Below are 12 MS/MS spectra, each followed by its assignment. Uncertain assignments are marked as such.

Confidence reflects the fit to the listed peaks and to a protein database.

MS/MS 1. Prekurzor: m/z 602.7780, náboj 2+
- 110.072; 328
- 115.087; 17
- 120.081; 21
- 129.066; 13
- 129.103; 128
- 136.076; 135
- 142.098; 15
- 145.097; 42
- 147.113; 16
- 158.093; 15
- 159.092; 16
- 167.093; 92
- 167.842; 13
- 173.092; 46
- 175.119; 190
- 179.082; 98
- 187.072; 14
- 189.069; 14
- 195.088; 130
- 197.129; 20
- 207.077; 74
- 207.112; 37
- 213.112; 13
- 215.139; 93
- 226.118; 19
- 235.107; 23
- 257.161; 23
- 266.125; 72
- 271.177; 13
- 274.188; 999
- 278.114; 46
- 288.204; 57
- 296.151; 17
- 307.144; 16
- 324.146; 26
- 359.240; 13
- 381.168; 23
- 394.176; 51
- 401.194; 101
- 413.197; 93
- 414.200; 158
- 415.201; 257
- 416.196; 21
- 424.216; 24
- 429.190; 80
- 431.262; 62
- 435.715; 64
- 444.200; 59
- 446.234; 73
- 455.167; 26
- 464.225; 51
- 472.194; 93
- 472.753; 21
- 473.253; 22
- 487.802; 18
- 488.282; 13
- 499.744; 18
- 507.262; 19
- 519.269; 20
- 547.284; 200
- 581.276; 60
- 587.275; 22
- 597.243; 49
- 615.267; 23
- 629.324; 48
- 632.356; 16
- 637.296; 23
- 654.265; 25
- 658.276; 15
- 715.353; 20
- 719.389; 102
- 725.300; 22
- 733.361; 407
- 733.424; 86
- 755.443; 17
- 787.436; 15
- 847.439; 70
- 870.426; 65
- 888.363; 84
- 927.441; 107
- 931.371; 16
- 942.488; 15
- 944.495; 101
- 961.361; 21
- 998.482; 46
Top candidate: (+43.01)-YAGHWTGDVR
Confidence: fairly high
Peak assignments: 110.07 imm. H, 129.07 AG internal, 136.08 imm. Y, 158.09 y1-NH3, 159.09 imm. W, 167.09 GH-CO internal, 175.12 y1, 179.08 a1, 195.09 GH internal, 207.08 b1, 257.16 y2-NH3, 266.13 AGH internal, 274.19 y2, 278.11 b2, 296.15 HW-CO internal, 307.14 a3, 324.15 HW internal, 381.17 GHW internal, 435.72 y7++, 444.20 a4, 446.23 y4, 464.23 y8++, 472.19 b4, 499.74 y9++, 547.28 y5, 658.28 b5, 715.35 y6-H2O, 733.36 y6, 870.43 y7, 927.44 y8, 931.37 b8, 998.48 y9

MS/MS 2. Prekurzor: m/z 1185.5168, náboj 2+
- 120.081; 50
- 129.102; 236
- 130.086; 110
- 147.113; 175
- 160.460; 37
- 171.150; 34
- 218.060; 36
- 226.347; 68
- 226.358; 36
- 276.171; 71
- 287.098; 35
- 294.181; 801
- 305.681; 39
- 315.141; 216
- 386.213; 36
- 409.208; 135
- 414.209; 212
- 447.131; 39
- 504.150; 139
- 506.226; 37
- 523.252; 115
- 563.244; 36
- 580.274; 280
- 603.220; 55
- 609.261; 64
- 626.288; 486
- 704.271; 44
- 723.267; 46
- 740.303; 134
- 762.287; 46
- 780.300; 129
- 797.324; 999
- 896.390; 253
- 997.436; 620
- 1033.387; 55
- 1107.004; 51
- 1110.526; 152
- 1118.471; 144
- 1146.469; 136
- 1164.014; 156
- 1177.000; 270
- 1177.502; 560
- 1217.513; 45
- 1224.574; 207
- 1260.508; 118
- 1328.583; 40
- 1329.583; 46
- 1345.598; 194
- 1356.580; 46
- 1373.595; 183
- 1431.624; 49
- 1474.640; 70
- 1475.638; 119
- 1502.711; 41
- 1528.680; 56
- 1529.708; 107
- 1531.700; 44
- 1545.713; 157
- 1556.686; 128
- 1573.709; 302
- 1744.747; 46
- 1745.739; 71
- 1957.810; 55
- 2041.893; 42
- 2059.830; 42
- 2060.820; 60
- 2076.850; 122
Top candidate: (+43.01)-DRVPDSC(+57.02)C(+57.02)INITVGC(+57.02)GNDFK
Confidence: fairly high
Peak assignments: 120.08 imm. F, 129.10 y1-H2O, 130.09 y1-NH3, 147.11 y1, 218.06 GC(+57.02) internal, 276.17 y2-H2O, 287.10 GND internal, 294.18 y2, 315.14 b2, 386.21 a3, 409.21 y3, 414.21 b3, 447.13 C(+57.02)GND internal, 506.23 y4-NH3, 523.25 y4, 563.24 y5-NH3, 580.27 y5, 609.26 b5-NH3, 626.29 b5, 740.30 y6, 780.30 y7-NH3, 797.32 y7, 896.39 y8, 997.44 y9, 1033.39 b8, 1110.53 y10, 1118.47 a9, 1146.47 b9, 1177.00 prec-NH3++, 1177.50 prec-NH3++ 13C, 1224.57 y11, 1260.51 b10, 1345.60 a11, 1373.60 b11, 1474.64 b12, 1475.64 b12 13C, 1545.71 a13, 1556.69 b13-NH3, 1573.71 b13, 1744.75 y15, 1745.74 y15 13C, 2059.83 b18-NH3, 2060.82 b18-NH3 13C, 2076.85 b18

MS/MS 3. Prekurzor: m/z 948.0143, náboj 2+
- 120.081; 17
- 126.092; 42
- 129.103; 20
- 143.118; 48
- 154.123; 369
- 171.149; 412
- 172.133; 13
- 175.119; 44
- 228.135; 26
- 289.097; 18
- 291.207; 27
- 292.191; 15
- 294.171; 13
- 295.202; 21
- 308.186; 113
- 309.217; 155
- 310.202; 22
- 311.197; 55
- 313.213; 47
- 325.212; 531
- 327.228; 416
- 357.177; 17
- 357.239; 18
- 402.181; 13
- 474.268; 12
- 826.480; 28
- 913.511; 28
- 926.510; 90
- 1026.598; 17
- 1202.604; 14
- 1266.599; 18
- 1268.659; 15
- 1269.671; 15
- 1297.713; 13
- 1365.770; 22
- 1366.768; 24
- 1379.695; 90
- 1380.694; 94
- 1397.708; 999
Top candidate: VQELQDK(+27.99)LSPLAQELR
Confidence: very low
Peak assignments: 175.12 y1, 228.14 b2, 357.18 b3, 826.48 y7, 913.51 y8, 1026.60 y9, 1297.71 y11

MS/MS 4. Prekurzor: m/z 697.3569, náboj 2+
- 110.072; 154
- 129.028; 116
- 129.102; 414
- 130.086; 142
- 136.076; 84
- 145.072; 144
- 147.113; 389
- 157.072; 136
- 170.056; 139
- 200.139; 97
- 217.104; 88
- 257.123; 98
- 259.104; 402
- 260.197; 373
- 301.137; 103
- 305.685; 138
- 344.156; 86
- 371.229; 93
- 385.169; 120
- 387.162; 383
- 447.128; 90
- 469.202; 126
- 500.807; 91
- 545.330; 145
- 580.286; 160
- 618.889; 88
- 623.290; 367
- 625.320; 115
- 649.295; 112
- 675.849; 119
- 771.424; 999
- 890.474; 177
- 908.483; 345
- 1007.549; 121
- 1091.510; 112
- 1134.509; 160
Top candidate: (+43.01)-SGAQVHPEGVELK
Confidence: fairly high
Peak assignments: 110.07 imm. H, 129.10 y1-H2O, 130.09 y1-NH3, 147.11 y1, 170.06 b2-H2O, 257.12 GAQ internal, 259.10 b3, 260.20 y2, 371.23 y3-H2O, 387.16 b4, 469.20 b5-NH3, 545.33 y5, 623.29 b6, 625.32 PEGVEL internal, 771.42 y7, 890.47 y8-H2O, 908.48 y8, 1007.55 y9, 1134.51 b11

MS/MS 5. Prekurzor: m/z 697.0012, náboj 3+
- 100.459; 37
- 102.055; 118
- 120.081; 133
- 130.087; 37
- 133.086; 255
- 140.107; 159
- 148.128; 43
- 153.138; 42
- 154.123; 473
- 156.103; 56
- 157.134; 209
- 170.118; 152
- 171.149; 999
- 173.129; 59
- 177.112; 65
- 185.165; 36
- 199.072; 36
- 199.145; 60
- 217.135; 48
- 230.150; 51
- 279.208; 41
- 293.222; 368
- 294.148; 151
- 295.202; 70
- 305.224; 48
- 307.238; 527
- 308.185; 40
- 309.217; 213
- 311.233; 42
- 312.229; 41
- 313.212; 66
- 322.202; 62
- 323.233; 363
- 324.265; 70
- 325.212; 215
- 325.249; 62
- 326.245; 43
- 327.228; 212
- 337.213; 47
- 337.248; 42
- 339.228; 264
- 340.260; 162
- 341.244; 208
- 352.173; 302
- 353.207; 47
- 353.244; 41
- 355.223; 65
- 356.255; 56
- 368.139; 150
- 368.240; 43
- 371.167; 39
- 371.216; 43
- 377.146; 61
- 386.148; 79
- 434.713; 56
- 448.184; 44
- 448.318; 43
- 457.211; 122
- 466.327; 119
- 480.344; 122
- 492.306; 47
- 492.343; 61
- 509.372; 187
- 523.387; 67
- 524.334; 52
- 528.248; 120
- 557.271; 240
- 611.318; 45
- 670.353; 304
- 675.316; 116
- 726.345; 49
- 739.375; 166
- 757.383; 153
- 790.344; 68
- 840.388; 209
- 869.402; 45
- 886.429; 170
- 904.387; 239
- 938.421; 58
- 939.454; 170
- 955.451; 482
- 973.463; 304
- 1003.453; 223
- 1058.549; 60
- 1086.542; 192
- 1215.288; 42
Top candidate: (+43.01)-RLEDLSESIVNDFAYM(+15.99)K
Confidence: medium
Peak assignments: 102.06 imm. E, 120.08 imm. F, 130.09 y1-NH3, 230.15 y2-CH4SO, 294.15 y2, 377.15 NDF internal, 434.71 b7-H2O++, 448.18 NDFA internal, 457.21 y3, 528.25 y4, 557.27 b4, 611.32 y5-CH4SO, 670.35 b5, 675.32 y5, 726.35 y6-CH4SO, 739.38 b6-H2O, 757.38 b6, 790.34 y6, 840.39 y7-CH4SO, 869.40 b7-NH3, 886.43 b7, 904.39 y7, 939.45 y8-CH4SO, 955.45 b8-H2O, 973.46 b8, 1003.45 y8, 1058.55 a9, 1086.54 b9

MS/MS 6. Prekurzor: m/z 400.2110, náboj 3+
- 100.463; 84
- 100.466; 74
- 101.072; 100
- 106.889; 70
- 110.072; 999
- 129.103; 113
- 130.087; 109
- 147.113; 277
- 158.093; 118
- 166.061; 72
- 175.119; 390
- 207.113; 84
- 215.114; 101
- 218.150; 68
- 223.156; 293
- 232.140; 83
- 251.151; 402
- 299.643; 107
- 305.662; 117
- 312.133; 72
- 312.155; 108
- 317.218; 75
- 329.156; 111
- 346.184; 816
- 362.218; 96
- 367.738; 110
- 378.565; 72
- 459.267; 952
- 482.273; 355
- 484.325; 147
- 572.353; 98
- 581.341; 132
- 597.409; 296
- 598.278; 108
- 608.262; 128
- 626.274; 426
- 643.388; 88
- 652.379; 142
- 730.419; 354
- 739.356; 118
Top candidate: GC(+57.02)LHSAILNGR with an M+1 precursor
Confidence: high
Peak assignments: 110.07 imm. H, 158.09 y1-NH3, 175.12 y1, 215.11 y2-NH3, 223.16 LH-CO internal, 232.14 y2, 251.15 LH internal, 329.16 y3-NH3, 346.18 y3, 459.27 y4, 482.27 y9-NH3++, 572.35 y5, 598.28 a6, 608.26 b6-H2O, 626.27 b6, 643.39 y6, 730.42 y7, 739.36 b7

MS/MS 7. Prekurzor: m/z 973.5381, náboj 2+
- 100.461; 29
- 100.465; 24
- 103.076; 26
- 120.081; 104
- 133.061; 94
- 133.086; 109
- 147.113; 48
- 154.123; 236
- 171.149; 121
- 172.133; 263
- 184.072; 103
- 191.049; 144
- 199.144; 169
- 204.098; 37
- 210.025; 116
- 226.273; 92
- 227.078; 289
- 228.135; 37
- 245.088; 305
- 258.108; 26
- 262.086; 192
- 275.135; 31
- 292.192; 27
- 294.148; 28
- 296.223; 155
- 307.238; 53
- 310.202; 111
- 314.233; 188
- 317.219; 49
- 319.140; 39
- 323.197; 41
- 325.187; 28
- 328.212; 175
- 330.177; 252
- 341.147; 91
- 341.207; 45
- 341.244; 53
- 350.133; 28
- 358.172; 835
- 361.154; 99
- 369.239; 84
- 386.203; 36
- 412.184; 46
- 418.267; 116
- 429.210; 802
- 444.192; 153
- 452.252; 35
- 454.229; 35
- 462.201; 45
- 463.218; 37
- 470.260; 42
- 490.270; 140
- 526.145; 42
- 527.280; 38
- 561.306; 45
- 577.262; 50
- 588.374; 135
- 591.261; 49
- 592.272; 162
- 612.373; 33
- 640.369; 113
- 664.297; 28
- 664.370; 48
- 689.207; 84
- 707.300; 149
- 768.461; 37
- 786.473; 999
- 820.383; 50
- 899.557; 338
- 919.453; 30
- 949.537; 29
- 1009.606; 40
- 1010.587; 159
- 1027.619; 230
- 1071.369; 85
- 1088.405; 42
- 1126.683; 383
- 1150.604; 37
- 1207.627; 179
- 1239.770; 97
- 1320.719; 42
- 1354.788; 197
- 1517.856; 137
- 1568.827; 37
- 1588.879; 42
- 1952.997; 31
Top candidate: (+43.01)-SNLAYDIVQLPTGLTGIK
Confidence: fairly high
Peak assignments: 147.11 y1, 227.08 b2-H2O, 228.14 NL internal, 245.09 b2, 317.22 y3, 330.18 a3, 341.15 b3-NH3, 350.13 AYD internal, 358.17 b3, 412.18 b4-NH3, 418.27 y4, 429.21 b4, 463.22 LAYD internal, 470.26 PTGLT internal, 527.28 PTGLTG internal, 588.37 y6, 592.27 b5, 707.30 b6, 768.46 y8-H2O, 786.47 y8, 820.38 b7, 899.56 y9, 919.45 b8, 1009.61 y10-H2O, 1010.59 y10-NH3, 1027.62 y10, 1126.68 y11, 1239.77 y12, 1354.79 y13, 1517.86 y14

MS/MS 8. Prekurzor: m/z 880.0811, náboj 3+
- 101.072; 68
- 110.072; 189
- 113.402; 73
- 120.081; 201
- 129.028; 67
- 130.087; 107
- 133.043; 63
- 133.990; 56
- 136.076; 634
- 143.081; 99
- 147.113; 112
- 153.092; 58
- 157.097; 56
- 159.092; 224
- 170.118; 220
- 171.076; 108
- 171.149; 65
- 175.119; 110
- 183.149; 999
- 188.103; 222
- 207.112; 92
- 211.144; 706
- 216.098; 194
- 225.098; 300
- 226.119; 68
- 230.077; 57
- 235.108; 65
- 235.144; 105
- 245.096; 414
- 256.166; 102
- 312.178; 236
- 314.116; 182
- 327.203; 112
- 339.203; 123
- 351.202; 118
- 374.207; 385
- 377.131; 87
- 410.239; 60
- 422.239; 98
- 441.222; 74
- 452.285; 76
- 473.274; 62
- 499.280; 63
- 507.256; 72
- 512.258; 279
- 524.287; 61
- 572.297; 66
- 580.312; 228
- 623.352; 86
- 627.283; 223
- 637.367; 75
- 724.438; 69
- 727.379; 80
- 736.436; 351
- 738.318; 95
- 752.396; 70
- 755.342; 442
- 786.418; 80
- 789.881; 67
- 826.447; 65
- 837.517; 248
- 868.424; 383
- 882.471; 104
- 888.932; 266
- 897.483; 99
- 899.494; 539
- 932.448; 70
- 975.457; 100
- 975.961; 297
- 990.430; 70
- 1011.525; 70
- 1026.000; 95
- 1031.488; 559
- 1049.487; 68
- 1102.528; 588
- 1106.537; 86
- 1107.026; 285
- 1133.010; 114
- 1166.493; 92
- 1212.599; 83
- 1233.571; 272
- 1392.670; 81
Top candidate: LPLQANVYPM(+15.99)C(+57.02)TMAYIQDAEHR with an M+1 precursor
Confidence: high
Peak assignments: 101.07 imm. Q, 110.07 imm. H, 133.04 imm. C(cam), 136.08 imm. Y, 175.12 y1, 183.15 a2, 207.11 AY-CO internal, 211.14 b2, 235.11 AY internal, 245.10 PM(+15.99) internal, 312.18 y2, 339.20 PLQ internal, 410.24 PLQA internal, 441.22 y3, 452.29 b4, 512.26 y4, 623.35 PLQANV internal, 627.28 y5, 637.37 b6, 736.44 b7, 738.32 y6-NH3, 755.34 y6, 868.42 y7, 882.47 b8-NH3, 899.49 b8, 1031.49 y8, 1102.53 y9, 1233.57 y10

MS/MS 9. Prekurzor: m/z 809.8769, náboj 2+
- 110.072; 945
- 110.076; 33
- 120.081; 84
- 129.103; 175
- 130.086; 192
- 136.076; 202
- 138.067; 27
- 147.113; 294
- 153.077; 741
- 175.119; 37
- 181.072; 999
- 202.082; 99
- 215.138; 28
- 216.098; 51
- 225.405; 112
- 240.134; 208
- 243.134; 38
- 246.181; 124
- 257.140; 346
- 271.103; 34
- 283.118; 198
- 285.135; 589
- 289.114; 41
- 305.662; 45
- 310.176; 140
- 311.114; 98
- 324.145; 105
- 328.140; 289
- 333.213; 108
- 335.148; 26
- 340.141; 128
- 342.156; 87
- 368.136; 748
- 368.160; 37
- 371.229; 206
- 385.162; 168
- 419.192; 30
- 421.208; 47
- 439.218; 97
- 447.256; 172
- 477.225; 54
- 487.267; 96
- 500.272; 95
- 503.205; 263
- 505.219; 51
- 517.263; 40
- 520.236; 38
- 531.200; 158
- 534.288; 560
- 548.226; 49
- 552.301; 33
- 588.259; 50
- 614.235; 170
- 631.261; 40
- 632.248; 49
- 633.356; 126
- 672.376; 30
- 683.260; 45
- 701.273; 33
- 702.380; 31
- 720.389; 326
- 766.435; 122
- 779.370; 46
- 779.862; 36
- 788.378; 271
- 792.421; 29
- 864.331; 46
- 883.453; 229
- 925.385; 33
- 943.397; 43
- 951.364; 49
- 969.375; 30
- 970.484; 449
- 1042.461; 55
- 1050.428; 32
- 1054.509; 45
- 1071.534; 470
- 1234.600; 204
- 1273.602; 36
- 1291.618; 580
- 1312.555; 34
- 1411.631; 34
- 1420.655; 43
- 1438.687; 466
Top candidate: (+43.01)-HFGYTSYSVSNSVK
Confidence: fairly high
Peak assignments: 110.07 imm. H, 120.08 imm. F, 129.10 y1-H2O, 130.09 y1-NH3, 136.08 imm. Y, 147.11 y1, 153.08 a1, 181.07 b1, 202.08 SN internal, 246.18 y2, 271.10 SNS-H2O internal, 289.11 SNS internal, 328.14 b2, 333.21 y3, 368.16 FGY internal, 385.16 b3, 447.26 y4, 517.26 y5-NH3, 534.29 y5, 548.23 b4, 631.26 b5-H2O, 633.36 y6, 702.38 y7-H2O, 720.39 y7, 883.45 y8, 970.48 y9, 1054.51 y10-NH3, 1071.53 y10, 1234.60 y11, 1273.60 y12-H2O, 1291.62 y12, 1438.69 y13

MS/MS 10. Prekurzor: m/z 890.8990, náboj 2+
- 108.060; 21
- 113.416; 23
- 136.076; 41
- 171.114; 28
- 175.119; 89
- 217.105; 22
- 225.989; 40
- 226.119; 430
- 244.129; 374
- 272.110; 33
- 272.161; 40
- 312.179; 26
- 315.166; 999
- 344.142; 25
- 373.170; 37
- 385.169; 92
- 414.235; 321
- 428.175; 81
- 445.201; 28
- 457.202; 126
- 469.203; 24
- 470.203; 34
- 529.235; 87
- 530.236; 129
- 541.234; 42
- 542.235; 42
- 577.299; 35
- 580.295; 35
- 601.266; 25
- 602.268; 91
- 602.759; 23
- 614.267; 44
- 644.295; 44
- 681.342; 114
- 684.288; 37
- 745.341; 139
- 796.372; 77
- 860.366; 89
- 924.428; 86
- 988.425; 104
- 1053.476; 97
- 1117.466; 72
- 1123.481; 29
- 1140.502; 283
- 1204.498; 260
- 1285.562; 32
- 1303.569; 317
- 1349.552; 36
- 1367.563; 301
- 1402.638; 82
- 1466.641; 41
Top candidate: (+43.01)-TVAVYSEQDTGQM(+15.99)HR
Confidence: fairly high
Peak assignments: 136.08 imm. Y, 171.11 VA internal, 175.12 y1, 226.12 b2-H2O, 244.13 b2, 312.18 y2, 315.17 b3, 414.24 b4, 577.30 b5, 580.30 y5-CH4SO, 602.76 y10++, 644.30 y5, 681.34 y6-CH4SO, 684.29 y11++, 745.34 y6, 796.37 y7-CH4SO, 860.37 y7, 924.43 y8-CH4SO, 988.43 y8, 1053.48 y9-CH4SO, 1117.47 y9, 1140.50 y10-CH4SO, 1204.50 y10, 1303.57 y11-CH4SO, 1349.55 y11-H2O, 1367.56 y11, 1402.64 y12-CH4SO, 1466.64 y12

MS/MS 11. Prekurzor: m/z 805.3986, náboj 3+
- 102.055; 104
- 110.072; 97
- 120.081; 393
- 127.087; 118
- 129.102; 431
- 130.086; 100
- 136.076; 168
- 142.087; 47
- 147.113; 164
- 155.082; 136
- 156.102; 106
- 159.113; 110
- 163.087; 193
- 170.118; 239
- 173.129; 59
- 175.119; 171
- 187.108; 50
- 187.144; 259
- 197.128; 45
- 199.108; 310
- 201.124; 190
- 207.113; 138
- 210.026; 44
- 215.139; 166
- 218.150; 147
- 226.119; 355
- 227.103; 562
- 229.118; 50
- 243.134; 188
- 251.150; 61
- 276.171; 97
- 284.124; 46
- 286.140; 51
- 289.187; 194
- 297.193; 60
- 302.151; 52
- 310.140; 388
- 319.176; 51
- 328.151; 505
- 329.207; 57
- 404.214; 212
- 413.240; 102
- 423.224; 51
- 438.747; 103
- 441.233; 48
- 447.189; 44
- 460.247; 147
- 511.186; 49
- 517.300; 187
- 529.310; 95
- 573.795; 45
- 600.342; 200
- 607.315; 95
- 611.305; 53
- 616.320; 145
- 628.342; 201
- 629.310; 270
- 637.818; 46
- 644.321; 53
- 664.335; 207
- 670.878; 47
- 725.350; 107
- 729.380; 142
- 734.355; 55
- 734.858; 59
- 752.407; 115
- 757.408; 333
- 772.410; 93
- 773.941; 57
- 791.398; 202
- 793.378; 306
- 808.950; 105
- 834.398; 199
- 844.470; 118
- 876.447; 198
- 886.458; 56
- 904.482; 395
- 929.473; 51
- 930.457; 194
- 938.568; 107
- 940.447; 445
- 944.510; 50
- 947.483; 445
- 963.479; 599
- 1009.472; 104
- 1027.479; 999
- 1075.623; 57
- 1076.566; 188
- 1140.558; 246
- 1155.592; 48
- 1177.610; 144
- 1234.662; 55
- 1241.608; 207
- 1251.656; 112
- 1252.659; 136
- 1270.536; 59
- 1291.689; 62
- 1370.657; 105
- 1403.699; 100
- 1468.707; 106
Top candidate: (+43.01)-FKKEEEIPETISFEM(+15.99)LDAAK
Confidence: medium
Peak assignments: 102.06 imm. E, 120.08 imm. F, 129.10 y1-H2O, 130.09 y1-NH3, 147.11 y1, 163.09 a1, 201.12 y2-NH3, 218.15 y2, 289.19 y3, 302.15 b2-NH3, 310.14 PET-H2O internal, 319.18 b2, 328.15 PET internal, 404.21 y4, 441.23 IPET internal, 447.19 M(+15.99)LDA internal, 511.19 SFEM(+15.99) internal, 517.30 y5, 629.31 b10-NH3++, 637.82 b10++, 664.34 y6, 725.35 y13-H2O++, 729.38 y7-CH4SO, 734.36 y13++, 734.86 y13++ 13C, 793.38 y7, 834.40 b6, 876.45 y8-CH4SO, 929.47 b7-H2O, 930.46 b7-NH3, 940.45 y8, 947.48 b7, 963.48 y9-CH4SO, 1009.47 y9-H2O, 1027.48 y9, 1076.57 y10-CH4SO, 1140.56 y10, 1177.61 y11-CH4SO, 1241.61 y11, 1370.66 y12, 1403.70 y13-CH4SO

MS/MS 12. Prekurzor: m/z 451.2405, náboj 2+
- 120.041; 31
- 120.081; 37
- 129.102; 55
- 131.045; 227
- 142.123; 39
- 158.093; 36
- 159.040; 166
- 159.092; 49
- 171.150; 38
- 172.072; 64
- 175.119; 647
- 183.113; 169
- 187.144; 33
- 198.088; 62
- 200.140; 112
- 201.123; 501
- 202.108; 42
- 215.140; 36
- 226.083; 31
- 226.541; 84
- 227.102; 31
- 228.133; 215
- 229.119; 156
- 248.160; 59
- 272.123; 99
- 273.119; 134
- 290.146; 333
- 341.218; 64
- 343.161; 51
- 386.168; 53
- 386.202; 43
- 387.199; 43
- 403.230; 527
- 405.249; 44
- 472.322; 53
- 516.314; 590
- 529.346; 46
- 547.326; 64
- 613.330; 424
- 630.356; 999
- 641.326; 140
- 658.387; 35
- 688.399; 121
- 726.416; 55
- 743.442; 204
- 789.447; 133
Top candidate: (+43.01)-DLNLLDR
Confidence: fairly high
Peak assignments: 131.05 a1, 158.09 y1-NH3, 159.04 b1, 175.12 y1, 200.14 LN-CO internal, 201.12 LD-CO internal, 228.13 LN internal, 229.12 LD internal, 272.12 b2, 273.12 y2-NH3, 290.15 y2, 341.22 LNL internal, 386.17 b3, 386.20 y3-NH3, 403.23 y3, 516.31 y4, 613.33 y5-NH3, 630.36 y5, 726.42 y6-NH3, 743.44 y6

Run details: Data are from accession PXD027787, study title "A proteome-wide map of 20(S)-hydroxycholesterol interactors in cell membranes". The origin of the sample is Mus musculus. Proteins were cut into peptides with trypsin. Spectra were acquired by HCD fragmentation.